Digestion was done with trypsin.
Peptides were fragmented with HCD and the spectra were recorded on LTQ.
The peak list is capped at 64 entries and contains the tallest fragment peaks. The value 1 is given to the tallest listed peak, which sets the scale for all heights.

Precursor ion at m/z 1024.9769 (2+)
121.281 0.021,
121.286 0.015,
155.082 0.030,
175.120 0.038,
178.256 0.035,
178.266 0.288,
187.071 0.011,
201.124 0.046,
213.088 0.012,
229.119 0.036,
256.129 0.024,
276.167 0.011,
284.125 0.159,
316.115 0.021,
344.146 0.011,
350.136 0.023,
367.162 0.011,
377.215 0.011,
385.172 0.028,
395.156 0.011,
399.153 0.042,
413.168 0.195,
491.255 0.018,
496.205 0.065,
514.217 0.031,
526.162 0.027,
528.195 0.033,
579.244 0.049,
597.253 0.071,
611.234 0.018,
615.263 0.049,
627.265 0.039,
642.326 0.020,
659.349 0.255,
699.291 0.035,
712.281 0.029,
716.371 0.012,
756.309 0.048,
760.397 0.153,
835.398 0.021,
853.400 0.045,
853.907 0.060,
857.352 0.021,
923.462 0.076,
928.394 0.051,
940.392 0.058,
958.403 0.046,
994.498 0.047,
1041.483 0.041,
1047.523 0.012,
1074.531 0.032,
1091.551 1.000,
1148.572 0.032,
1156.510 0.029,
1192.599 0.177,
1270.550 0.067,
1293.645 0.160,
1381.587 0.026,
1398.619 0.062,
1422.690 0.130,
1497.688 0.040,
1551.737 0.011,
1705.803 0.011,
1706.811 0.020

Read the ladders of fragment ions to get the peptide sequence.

With a charge of 2+, the precursor at m/z 1024.9769 amounts to 2047.939 Da as a neutral molecule.

y ladder, read from the C-terminal end, beginning with water plus a proton (19.018):
y1 175.120: +156.102 = R
y2 276.167: +101.047 = T
y3 377.215: +101.048 = T
y4 491.255: +114.040 = N
y6 659.349: +168.094 = a gap (could be A + P, in either order)
y7 760.397: +101.048 = T
y8 923.462: +163.065 = Y
y9 994.498: +71.036 = A
y10 1091.551: +97.053 = P
y11 1192.599: +101.048 = T
y12 1293.645: +101.046 = T
y13 1422.690: +129.045 = E
y14 1551.737: +129.047 = E
y16 1705.803: +154.066 = a gap (could be G + P, in either order)
From the final y ion to the full peptide (MH+): 343.14 = residues not identified by this step

b series (read from the N-terminus; start 1.007, a proton):
b2 229.119: +228.112 = a gap (could be D + L/I, or E + V, or M + P, in either order)
b3 344.146: +115.027 = D
b(n) 627.265: +283.119 = a gap (could be P + W, in either order)
b(n) 756.309: +129.044 = E
b(n) 857.352: +101.043 = T
b(n) 958.403: +101.051 = T

Combined: [228.112 Da]D[154.066 Da]EETTPAYT[168.094 Da]NTTR. These steps give only the mass of each gap.

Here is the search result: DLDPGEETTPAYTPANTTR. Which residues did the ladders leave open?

228.112 Da is DL, whose residues add up to 228.111.
154.066 Da is PG, whose residues add up to 154.074.
168.094 Da is PA, whose residues add up to 168.090.
Whole peptide: calculated 2047.933 Da, measured 2047.939.

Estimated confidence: 99%
Peak labels:
| m/z | ion |
|---|---|
| 155.08 | int PG |
| 175.12 | y1 |
| 187.07 | int GE |
| 201.12 | a2 |
| 213.09 | int DP |
| 229.12 | b2 |
| 276.17 | y2 |
| 284.13 | int PGE |
| 316.12 | int GEE |
| 344.15 | b3 |
| 377.22 | y3 |
| 399.15 | int DPGE |
| 413.17 | int PGEE |
| 491.26 | y4 |
| 514.22 | int PGEET |
| 615.26 | int PGEETT |
| 627.27 | b6 |
| 642.33 | y6-NH3 |
| 659.35 | y6 |
| 756.31 | b7 |
| 760.40 | y7 |
| 853.40 | y16^2 |
| 853.91 | y16^2 isotope |
| 857.35 | b8 |
| 923.46 | y8 |
| 940.39 | b9-H2O |
| 958.40 | b9 |
| 994.50 | y9 |
| 1074.53 | y10-NH3 |
| 1091.55 | y10 |
| 1192.60 | y11 |
| 1293.65 | y12 |
| 1422.69 | y13 |
| 1551.74 | y14 |
| 1705.80 | y16 |
| 1706.81 | y16 isotope |